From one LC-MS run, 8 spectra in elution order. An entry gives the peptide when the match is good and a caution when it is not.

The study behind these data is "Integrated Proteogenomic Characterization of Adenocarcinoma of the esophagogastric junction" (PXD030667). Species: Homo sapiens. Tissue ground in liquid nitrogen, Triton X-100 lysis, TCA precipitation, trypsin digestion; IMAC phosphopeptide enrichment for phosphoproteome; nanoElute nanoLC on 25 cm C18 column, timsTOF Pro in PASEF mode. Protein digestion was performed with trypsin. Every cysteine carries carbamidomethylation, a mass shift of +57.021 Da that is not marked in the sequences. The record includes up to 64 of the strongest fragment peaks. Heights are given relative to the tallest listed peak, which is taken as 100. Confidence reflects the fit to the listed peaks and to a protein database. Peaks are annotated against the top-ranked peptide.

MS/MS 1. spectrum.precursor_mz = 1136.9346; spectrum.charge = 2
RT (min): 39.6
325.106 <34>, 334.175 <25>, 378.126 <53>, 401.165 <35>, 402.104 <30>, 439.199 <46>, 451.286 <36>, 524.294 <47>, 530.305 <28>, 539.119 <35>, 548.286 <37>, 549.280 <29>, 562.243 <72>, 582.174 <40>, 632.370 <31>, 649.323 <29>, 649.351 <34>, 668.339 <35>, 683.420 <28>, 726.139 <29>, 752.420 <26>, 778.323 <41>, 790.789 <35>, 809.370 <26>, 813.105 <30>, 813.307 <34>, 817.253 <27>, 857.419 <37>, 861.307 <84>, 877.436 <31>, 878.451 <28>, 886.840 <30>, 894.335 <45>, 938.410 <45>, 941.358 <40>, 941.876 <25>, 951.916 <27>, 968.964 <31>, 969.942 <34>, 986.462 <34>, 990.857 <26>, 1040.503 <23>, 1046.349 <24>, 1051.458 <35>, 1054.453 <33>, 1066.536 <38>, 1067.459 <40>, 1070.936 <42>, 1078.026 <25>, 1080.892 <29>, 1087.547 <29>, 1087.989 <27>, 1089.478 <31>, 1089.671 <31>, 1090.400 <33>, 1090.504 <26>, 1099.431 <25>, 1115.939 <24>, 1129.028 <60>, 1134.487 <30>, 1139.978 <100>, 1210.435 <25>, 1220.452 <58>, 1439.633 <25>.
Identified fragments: y6 at 809.370 | y13 2+ at 861.307 | b5 at 649.323 | b7 at 938.410 | b9 at 1220.452 | y4-NH3 at 548.286
Proposed peptides: {"IYQFPECDS(+79.97)DEDEDFKR": "low, 60%", "anything else": "low, 40%"}

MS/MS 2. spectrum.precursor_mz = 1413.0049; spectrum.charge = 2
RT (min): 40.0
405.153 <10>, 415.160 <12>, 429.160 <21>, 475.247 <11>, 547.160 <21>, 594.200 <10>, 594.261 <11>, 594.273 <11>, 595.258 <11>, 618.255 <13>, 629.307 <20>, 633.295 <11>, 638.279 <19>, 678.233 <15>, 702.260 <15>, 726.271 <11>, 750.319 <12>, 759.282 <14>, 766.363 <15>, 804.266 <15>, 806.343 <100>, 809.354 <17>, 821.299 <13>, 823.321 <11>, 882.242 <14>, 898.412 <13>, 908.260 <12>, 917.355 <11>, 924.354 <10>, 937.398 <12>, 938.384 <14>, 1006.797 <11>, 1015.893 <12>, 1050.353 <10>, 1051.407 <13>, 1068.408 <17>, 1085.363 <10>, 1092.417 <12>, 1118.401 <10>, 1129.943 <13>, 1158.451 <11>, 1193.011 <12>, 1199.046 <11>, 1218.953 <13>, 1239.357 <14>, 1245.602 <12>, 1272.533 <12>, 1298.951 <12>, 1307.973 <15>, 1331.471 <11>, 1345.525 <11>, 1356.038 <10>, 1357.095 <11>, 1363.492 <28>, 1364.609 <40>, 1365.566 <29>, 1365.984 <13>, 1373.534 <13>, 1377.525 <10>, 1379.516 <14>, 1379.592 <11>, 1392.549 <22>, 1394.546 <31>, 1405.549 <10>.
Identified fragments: y6 at 594.261 | y8 at 806.343 | y13 at 1392.549
Proposed peptides: {"QNSTPESDYDNT(+79.97)PNDMEPDGMGSSR with an M+1 precursor": "very low, 15%", "QNST(+79.97)PESDYDNTPNDMEPDGMGSSR with an M+1 precursor": "very low, 10%", "QNSTPES(+79.97)DYDNTPNDMEPDGMGSSR with an M+1 precursor": "very low, 10%", "QNS(+79.97)TPESDYDNTPNDMEPDGMGSSR with an M+1 precursor": "very low, 5%", "anything else": "low, 60%"}
Same sequence; the site is what is uncertain.

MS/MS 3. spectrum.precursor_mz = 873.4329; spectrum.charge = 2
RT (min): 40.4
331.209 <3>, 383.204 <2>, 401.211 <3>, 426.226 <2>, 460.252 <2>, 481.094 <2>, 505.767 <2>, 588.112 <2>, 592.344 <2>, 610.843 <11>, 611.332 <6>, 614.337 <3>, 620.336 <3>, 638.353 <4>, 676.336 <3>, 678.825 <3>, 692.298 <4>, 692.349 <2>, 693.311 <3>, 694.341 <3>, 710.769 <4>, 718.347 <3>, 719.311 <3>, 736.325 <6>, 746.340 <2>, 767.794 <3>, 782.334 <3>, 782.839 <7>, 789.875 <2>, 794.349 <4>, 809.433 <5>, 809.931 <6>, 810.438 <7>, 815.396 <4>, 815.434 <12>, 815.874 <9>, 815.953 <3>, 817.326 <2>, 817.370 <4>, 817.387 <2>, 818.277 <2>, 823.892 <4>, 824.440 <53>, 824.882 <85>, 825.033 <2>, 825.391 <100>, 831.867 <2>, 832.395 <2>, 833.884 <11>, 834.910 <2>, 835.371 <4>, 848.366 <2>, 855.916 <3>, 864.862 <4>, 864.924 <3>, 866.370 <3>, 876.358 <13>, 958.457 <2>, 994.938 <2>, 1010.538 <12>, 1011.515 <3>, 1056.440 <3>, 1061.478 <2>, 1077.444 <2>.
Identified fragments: y3 at 401.211 | y5 at 614.337 | y9 at 1010.538 | y9 2+ at 505.767 | y11 2+ at 610.843 | y12 2+ at 694.341 | b7 at 736.325 | y3-H2O at 383.204 | b7-H3PO4 at 638.353 | p-H3PO4 2+ at 824.440 | p-NH3 2+ at 864.924
Proposed peptides: {"GLTSS(+79.97)PIPGLEGRPER": "very low, 30%", "anything else": "medium, 70%"}

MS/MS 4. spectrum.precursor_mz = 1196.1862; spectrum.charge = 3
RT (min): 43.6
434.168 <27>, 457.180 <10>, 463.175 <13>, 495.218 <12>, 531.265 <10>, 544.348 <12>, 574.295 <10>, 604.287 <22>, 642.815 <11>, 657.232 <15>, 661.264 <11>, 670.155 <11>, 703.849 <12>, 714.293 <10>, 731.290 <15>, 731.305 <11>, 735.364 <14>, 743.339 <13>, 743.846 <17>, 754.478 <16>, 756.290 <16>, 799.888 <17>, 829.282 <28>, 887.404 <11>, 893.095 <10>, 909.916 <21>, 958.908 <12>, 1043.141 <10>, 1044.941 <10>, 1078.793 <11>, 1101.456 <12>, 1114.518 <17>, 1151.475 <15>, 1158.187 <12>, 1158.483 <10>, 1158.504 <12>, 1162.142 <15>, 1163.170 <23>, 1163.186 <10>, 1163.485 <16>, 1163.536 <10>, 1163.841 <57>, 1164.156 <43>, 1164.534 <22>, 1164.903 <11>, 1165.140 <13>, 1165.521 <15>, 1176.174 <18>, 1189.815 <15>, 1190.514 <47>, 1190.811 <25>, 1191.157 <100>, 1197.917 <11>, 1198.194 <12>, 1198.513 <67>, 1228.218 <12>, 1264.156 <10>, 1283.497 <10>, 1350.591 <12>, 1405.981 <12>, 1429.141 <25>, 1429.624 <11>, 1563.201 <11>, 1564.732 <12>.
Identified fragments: y5 at 544.348 | y7 at 754.478 | y11 2+ at 604.287 | y13 2+ at 743.339 | y23 2+ at 1350.591 | y28 2+ at 1563.201 | b7 at 731.305 | b9 at 887.404 | b11 at 1114.518 | y20-H2O 2+ at 1163.485 | b5-CH4SO at 495.218 | p-H3PO4 3+ at 1163.536 | p-NH3 3+ at 1190.514 | y13 2+ isotope at 743.846
Proposed peptides: {"M(+15.99)AENPTAGVVQEEEEDNLEYDS(+79.97)DGNPIAPTKK": "medium, 65%", "M(+15.99)AENPTAGVVQEEEEDNLEY(+79.97)DSDGNPIAPTKK": "very low, 15%", "anything else": "very low, 20%"}
Same sequence; the site is what is uncertain.

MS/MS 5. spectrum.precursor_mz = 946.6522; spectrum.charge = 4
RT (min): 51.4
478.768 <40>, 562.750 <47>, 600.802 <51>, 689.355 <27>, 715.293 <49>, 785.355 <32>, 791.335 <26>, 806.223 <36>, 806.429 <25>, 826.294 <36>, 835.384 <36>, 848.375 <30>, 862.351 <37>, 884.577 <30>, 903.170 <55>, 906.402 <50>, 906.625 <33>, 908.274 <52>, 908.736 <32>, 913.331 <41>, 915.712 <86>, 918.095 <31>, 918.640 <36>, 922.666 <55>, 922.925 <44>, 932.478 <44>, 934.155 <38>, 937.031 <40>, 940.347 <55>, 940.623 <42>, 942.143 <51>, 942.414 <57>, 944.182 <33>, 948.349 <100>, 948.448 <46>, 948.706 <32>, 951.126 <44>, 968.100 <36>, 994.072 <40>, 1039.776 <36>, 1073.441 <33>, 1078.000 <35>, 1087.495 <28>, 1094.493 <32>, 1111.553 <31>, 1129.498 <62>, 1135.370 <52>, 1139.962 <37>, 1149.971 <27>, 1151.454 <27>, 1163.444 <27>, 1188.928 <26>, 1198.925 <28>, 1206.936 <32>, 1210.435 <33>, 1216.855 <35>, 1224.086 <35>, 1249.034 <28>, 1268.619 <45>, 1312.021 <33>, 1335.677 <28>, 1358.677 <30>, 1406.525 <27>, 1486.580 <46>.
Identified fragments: none made
Proposed peptides: none found

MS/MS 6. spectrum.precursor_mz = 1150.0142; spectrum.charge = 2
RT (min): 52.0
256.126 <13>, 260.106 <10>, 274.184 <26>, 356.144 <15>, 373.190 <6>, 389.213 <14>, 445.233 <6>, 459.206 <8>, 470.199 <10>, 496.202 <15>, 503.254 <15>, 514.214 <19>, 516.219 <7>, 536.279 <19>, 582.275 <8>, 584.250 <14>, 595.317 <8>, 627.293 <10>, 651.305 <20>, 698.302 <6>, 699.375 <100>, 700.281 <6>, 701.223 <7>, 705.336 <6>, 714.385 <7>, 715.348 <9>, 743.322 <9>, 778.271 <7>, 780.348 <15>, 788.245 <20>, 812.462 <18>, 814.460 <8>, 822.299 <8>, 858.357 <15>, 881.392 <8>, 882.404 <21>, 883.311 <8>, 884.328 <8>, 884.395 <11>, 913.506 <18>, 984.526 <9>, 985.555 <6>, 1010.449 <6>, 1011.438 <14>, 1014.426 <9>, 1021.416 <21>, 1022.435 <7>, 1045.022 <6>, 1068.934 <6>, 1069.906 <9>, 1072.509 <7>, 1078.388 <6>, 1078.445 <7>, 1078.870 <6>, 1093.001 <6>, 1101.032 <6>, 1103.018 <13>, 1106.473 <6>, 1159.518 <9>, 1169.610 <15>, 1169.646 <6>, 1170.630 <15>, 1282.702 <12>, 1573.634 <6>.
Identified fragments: y5 at 503.254 | y7 at 699.375 | y8 at 812.462 | y9 at 913.506 | y12 at 1169.610 | y13 at 1282.702 | p-H3PO4 2+ at 1101.032 | internal DTEL at 459.206
Proposed peptides: {"S(+79.97)SSCGDTELLGQATLPVGSPSR": "low, 40%", "SSS(+79.97)CGDTELLGQATLPVGSPSR": "very low, 15%", "SSSCGDT(+79.97)ELLGQATLPVGSPSR": "very low, 15%", "SS(+79.97)SCGDTELLGQATLPVGSPSR": "very low, 15%"}
Same sequence; the site is what is uncertain.
Organism: Homo sapiens

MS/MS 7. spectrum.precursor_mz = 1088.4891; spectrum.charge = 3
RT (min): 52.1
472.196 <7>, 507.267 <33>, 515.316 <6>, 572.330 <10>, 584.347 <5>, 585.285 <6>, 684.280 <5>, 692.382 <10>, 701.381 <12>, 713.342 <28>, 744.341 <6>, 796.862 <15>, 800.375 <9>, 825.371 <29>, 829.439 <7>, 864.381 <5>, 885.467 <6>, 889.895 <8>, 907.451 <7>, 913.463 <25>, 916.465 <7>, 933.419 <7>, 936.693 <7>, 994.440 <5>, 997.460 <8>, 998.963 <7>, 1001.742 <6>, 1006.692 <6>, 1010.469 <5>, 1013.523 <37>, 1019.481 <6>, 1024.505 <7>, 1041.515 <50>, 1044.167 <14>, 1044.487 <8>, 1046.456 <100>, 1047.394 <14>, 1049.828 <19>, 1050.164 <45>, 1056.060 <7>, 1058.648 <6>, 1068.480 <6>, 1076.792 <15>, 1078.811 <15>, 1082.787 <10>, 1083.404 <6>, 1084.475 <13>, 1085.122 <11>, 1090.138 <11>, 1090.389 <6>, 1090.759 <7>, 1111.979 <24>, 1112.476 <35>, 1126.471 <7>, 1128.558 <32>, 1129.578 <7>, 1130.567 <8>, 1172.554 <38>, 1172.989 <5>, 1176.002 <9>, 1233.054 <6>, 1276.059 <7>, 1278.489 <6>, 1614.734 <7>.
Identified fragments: y5 at 515.316 | y6 at 572.330 | y7 at 701.381 | y8 at 829.439 | y9 at 916.465 | y10 at 1013.523 | y10 2+ at 507.267 | y11 at 1128.558 | y15 2+ at 796.862 | y16 2+ at 825.371 | y17 2+ at 889.895 | y18 2+ at 933.419 | y20 2+ at 1046.456 | y21 2+ at 1111.979 | y22 2+ at 1176.002 | y24 2+ at 1276.059 | b5 at 472.196 | b6 at 585.285 | b7 at 713.342 | b8 at 800.375 | b9 at 913.463 | b10 at 1041.515 | b11 at 1172.554 | b15 at 1614.734 | y20-H3PO4 2+ at 997.460 | b10-NH3 at 1024.505 | a9 at 885.467 | y21 2+ isotope at 1112.476
Proposed peptides: {"PSTGELQSLQMPESEGPSS(+79.97)LDPSQEGPTGLK": "low, 50%", "PSTGELQSLQMPESEGPS(+79.97)SLDPSQEGPTGLK": "low, 45%"}
Same sequence; the site is what is uncertain.
Organism: Homo sapiens

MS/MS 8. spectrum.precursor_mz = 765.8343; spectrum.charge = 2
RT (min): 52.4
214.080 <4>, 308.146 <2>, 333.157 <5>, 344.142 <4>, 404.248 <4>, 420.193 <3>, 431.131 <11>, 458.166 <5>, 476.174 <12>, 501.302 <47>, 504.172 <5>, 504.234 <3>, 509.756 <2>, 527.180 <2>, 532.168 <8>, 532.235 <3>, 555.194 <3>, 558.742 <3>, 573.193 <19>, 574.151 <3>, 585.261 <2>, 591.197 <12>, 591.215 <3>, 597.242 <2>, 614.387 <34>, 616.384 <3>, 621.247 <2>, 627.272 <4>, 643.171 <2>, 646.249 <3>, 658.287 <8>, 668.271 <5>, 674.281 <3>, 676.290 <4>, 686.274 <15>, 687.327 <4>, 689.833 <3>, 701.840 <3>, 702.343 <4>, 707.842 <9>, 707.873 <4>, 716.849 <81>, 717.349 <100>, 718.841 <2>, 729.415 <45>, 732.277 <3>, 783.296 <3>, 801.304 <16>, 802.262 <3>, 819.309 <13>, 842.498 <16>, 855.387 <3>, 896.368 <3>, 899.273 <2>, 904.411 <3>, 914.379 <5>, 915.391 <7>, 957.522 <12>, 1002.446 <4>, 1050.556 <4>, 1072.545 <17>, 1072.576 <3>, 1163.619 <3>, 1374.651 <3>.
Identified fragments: y4 at 404.248 | y5 at 501.302 | y6 at 614.387 | y7 at 729.415 | y8 at 842.498 | y9 at 957.522 | y10 at 1072.545 | b5 at 574.151 | b7 at 802.262 | b3-H3PO4 at 214.080 | b5-H3PO4 at 476.174 | b6-H3PO4 at 591.197 | b8-H3PO4 at 819.309 | b8-H2O at 899.273 | p-H3PO4 2+ at 716.849 | internal DDI at 344.142 | p-H3PO4 2+ isotope at 717.349
Proposed peptides: {"S(+79.97)SGFDDIDLPSAVK": "low, 50%", "SS(+79.97)GFDDIDLPSAVK": "low, 45%"}
Same sequence; the site is what is uncertain.
Organism: Homo sapiens